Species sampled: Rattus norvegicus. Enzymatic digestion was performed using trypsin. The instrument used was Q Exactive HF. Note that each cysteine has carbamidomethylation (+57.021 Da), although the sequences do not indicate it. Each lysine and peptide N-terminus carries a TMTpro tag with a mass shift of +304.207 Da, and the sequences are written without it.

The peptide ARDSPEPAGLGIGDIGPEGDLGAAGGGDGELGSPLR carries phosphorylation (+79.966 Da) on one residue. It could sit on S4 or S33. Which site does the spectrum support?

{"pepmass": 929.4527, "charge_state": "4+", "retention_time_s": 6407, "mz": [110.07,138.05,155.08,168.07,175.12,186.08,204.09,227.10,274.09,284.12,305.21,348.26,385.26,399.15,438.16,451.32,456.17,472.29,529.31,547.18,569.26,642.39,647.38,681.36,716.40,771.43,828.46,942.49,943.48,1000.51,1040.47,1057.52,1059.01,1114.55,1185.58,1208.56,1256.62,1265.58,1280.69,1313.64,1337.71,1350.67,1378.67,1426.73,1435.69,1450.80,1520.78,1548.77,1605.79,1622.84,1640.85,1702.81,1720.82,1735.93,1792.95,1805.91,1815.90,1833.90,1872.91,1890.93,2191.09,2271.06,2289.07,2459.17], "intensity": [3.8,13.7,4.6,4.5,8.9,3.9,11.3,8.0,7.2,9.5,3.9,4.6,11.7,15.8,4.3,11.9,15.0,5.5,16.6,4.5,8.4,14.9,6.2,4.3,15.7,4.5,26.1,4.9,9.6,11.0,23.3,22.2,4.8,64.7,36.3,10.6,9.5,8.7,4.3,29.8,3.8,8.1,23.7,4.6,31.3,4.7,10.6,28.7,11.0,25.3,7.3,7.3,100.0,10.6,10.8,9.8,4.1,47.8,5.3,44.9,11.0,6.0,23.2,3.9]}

y12 at 1114.55, b14 at 1720.82 and b15 at 1833.90 can be matched with the modification on S4, but not with it on S33. The site of modification is S4; the peptide is ARDS(ph)PEPAGLGIGDIGPEGDLGAAGGGDGELGSPLR.

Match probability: 99%
Peak labels:
internal GP: 155.08
y1: 175.12
internal PE: 227.10
internal GPE: 284.12
intact tag: 305.21
a1: 348.26
y3: 385.26
internal PEGD: 399.15
y4: 472.29
y5: 529.31
internal PEGDLG: 569.26
y6: 642.39
b3: 647.38
b4-H3PO4: 716.40
y7: 771.43
y8: 828.46
b6-H3PO4: 942.49
y9: 943.48
y10: 1000.51
b6: 1040.47
y11: 1057.52
b18++: 1059.01
y12: 1114.55
y13: 1185.58
b8: 1208.56
y14: 1256.62
b9: 1265.58
b10-H3PO4: 1280.69
y15: 1313.64
b11-H3PO4: 1337.71
a10: 1350.67
b10: 1378.67
y16: 1426.73
b11: 1435.69
b12-H3PO4: 1450.80
a12: 1520.78
b12: 1548.77
b13: 1605.79
b14-H3PO4: 1622.84
b14-H2O: 1702.81
b14: 1720.82
b15-H3PO4: 1735.93
b16-H3PO4: 1792.95
a15: 1805.91
b15-H2O: 1815.90
b15: 1833.90
b16-H2O: 1872.91
b16: 1890.93
b20-H3PO4: 2191.09
b20-H2O: 2271.06
b20: 2289.07
b22: 2459.17